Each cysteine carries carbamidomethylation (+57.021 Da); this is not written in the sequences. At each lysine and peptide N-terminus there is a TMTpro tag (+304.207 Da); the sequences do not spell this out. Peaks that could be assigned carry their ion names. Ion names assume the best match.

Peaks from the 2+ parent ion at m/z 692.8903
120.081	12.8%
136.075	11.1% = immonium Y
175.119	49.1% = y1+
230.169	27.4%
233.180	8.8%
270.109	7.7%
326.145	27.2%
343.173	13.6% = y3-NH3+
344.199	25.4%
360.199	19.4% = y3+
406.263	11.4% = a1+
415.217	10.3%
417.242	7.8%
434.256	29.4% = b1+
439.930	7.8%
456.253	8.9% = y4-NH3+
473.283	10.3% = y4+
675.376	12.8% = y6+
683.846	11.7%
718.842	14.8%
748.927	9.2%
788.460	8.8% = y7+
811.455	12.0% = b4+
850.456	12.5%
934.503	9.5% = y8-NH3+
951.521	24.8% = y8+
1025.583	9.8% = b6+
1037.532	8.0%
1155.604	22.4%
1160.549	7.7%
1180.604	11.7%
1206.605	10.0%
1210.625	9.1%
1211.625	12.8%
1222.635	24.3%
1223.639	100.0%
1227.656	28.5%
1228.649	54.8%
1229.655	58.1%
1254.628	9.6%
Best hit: EYLTTLGQR 99%
PTMs: only the fixed ones
Precursor mass error: -1.6 ppm
Cleavages seen: 7 of 8

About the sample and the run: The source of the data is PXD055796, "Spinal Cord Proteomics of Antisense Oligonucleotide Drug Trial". Biological source: Homo sapiens. Recorded for this sample: run type: fraction series; material: spinal cord tissue; extract: high-pH reversed-phase peptide fraction; fraction: 86. Protease for the digest: trypsin. Instrument: Orbitrap Astral (fragmentation by HCD).